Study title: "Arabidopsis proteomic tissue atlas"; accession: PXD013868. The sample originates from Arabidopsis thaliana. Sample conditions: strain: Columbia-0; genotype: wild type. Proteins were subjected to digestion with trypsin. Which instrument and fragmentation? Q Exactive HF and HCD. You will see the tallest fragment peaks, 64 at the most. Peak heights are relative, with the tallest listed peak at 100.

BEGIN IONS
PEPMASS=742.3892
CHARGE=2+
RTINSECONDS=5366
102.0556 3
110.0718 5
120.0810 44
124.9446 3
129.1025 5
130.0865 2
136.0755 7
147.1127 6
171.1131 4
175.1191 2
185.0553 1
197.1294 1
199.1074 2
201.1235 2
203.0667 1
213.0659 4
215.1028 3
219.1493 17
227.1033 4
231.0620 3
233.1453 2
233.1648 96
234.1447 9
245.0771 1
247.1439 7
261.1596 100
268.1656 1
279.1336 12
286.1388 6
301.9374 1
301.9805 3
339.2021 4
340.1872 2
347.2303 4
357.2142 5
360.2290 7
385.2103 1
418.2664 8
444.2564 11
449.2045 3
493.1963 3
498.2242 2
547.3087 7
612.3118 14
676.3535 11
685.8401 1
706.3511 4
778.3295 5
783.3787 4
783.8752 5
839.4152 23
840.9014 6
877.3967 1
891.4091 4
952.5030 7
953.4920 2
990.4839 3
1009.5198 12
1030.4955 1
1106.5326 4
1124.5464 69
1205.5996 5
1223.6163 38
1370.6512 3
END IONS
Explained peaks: y_1 +K = 147.11; y_2 +S = 234.14; y_3 +L = 347.23; y_4 +A = 418.27; y_5 +E = 547.31; y_6 +E = 676.35; y_7 +Y = 839.42; y_8 +L = 952.50; y_9 +G = 1009.52; y_10 +N(+0.98) = 1124.55; y_11 +V = 1223.62; y_11++ = 612.31; y_12++ +F = 685.84; b_2 +LF = 261.16; b_3 +V = 360.23; y_1-H2O = 129.10; y_1-NH3 = 130.09; y_10-H2O = 1106.53; y_11-H2O = 1205.60; a_2 = 233.16; int(GL) = 171.11; int(LS) = 201.12; int(VN(+0.98)) = 215.10; int(FV-CO) = 219.15; int(FV) = 247.14; int(N(+0.98)GL) = 286.14; int(VN(+0.98)GL) = 385.21; int(N(+0.98)GLY) = 449.20; int(YEEA) = 493.20; imm. E = 102.06; imm. F = 120.08; imm. Y = 136.08
Leading candidate: LFVN(+0.98)GLYEEALSK
Confidence: 99%
Competing matches: nothing close
PTMs: deamidation on N4
Chemical formula: C69H106N14O22
Calculated mass: 1482.7606 Da
Precursor mass error: +2.2 ppm
Intensity explained: 83%
Observed mass: 1482.764 Da
Stretches of unproven order: none